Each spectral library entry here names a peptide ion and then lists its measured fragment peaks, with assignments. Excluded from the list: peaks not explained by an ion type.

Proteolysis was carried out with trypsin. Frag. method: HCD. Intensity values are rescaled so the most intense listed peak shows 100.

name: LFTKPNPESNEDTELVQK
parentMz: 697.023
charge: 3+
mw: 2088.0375
mz_values: [212.104, 227.104, 228.134, 230.150, 233.165, 257.161, 258.143, 261.160, 275.172, 374.241, 438.201, 487.328, 686.317, 694.831, 701.404, 717.420, 832.442, 914.938, 961.490, 1075.533, 1145.545, 1162.561, 1388.630]
intensity_values: [23, 13, 10, 15, 100, 15, 29, 28, 27, 23, 9, 6, 8, 17, 30, 19, 33, 11, 17, 10, 11, 27, 13]
ion: ["int(PN)", "int(PE)", "int(VQ)", "int(TK)", "a_2", "y_2-H2O", "y_2-NH3", "b_2", "y_2", "y_3", "int(PNPE)", "y_4", "y_12-NH3²⁺", "y_12²⁺", "b_6", "y_6", "y_7", "y_16²⁺", "y_8", "y_9", "y_10-NH3", "y_10", "y_12"]
How sure: 99%

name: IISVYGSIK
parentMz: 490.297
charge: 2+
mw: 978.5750
mz_values: [129.103, 130.087, 136.076, 147.113, 199.181, 227.175, 260.198, 404.252, 567.317, 666.385, 753.415, 866.498]
intensity_values: [30, 10, 100, 20, 36, 11, 6, 7, 10, 3, 34, 5]
ion: ["y_1-H2O", "y_1-NH3", "imm Y", "y_1", "a_2", "b_2", "y_2", "y_4", "y_5", "y_6", "y_7", "y_8"]
How sure: 99%